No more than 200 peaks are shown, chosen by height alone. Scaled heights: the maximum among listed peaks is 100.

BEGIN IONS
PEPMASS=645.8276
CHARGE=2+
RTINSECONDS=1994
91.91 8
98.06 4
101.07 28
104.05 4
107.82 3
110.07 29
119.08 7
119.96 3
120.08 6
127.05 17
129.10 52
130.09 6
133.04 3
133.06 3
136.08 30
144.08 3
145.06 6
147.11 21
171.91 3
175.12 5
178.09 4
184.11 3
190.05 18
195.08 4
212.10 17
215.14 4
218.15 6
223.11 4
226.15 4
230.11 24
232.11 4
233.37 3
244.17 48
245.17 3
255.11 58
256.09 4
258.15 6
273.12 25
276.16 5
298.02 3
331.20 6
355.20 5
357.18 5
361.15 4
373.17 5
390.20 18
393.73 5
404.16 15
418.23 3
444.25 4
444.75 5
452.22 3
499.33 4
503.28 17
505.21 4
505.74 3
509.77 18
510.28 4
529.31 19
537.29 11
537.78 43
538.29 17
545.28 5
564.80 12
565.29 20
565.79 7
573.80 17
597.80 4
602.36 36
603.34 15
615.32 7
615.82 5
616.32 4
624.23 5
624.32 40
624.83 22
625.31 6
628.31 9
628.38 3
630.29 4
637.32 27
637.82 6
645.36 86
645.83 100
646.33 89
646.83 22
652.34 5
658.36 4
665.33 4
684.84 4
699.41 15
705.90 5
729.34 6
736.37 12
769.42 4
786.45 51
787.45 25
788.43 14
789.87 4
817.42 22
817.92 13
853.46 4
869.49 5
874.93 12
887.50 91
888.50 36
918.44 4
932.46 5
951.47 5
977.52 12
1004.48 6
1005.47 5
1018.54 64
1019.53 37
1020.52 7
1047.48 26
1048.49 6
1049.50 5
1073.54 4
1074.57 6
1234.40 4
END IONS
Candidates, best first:
* [+43.0058]-TQMTSAVREPK, confident, 99%
PTMs: carbamylation on the N-terminus
Explained intensity: 56%
Protein's organism: Homo sapiens
Measured neutral mass: 1289.641 Da
Residues the ladder does not order: none
Fragment annotation: immonium Q 101.07, immonium M 104.05, y1-H2O 129.10, y1-NH3 130.09, b1 145.06, y1 147.11, y2-H2O 226.15, y2 244.17, y2 13C 245.17, b2-H2O 255.11, b2-NH3 256.09, internal-SAV 258.15, b2 273.12, y3-H2O 355.20, internal-QMT 361.15, y7²⁺ 393.73, b3 404.16, y8²⁺ 444.25, b4 505.21, y9²⁺ 509.77, y4 529.31, y10-H2O²⁺ 564.80, y10-NH3²⁺ 565.29, y10-NH3²⁺ 13C 565.79, y10²⁺ 573.80, y5 628.38, precursor-NH3²⁺ 637.32, precursor-NH3²⁺ 13C 637.82, precursor²⁺ 645.83, precursor²⁺ 13C 646.33, precursor²⁺ 13C2 646.83, y6 699.41, y7-NH3 769.42, y7 786.45, y7 13C 787.45, y8-H2O 869.49, y8 887.50, y8 13C 888.50, b8 918.44, y9 1018.54, y9 13C 1019.53, b9 1047.48, b9 13C 1048.49, b9 13C2 1049.50

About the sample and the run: Species: Homo sapiens. Experimental condition: strain: U2OS; treatment: untreated; time: 0 h; extract: His10-SUMO-2 conjugate purification (denaturing). The peptides result from digestion with trypsin. Ion dissociation was performed by HCD.